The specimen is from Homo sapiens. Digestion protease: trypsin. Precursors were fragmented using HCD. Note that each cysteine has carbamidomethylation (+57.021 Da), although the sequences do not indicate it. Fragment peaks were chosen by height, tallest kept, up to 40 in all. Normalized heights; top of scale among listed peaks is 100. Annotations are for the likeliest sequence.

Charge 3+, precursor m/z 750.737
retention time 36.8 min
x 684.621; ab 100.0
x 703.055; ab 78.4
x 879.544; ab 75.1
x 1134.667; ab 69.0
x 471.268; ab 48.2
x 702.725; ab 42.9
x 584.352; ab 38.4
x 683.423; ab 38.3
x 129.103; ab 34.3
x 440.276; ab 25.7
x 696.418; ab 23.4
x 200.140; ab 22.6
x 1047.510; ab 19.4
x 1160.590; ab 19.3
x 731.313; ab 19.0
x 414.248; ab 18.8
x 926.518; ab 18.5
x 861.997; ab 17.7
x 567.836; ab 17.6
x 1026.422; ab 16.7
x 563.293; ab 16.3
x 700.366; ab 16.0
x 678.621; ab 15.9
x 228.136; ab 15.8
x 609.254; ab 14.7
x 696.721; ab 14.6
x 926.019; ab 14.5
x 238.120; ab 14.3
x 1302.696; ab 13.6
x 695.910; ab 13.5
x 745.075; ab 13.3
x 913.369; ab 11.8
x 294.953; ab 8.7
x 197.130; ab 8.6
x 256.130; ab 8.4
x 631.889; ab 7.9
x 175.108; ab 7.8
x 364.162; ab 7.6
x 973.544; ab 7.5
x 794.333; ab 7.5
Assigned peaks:
414.248  y4
471.268  y5
584.352  y6
683.423  y7
879.544  y9
440.276  y9++
1134.667  y12
567.836  y12++
631.889  y13++
695.910  y15++
926.019  y19++
238.120  int(PGT-H2O)
256.130  int(PGT)
926.518  y19++ iso1
Suggested sequence: SGPGTEM(ox)ALGAKPSAPVVLGPAAR (probable)
Intensity explained: 42%
Source protein: Signal-regulatory protein gamma (SIRPG, Q9P1W8)
Position in protein: 134-157
Protein's organism: Homo sapiens
Observed mass: 2249.189 Da